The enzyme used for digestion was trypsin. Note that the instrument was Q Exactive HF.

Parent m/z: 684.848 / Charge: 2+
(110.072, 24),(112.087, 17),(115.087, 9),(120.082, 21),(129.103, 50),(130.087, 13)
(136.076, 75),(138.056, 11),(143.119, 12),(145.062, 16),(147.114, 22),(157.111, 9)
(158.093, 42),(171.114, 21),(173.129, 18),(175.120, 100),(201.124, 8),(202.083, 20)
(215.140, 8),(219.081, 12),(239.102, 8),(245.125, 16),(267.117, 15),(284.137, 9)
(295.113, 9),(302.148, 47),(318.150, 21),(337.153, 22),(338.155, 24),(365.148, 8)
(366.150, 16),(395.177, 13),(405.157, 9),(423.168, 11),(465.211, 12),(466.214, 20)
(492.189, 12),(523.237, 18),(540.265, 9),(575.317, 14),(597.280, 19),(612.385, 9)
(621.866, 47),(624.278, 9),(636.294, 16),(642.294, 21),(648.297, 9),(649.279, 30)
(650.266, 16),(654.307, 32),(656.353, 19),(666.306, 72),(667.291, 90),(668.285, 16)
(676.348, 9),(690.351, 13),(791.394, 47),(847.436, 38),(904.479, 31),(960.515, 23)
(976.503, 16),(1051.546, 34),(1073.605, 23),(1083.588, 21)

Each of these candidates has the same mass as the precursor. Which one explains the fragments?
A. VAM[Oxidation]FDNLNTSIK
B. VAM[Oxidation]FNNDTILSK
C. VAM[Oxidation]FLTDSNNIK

C. Counting the matched b and y ions gives 6 for A, 6 for B and 8 for C.

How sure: 99%
Ions assigned: 147.11 y1, 575.32 y5, 690.35 y6, 791.39 y7, 904.48 y8, 1051.55 y9, 171.11 b2, 318.15 b3, 129.10 y1-H2O, 130.09 y1-NH3, 143.12 a2, 120.08 Imm-F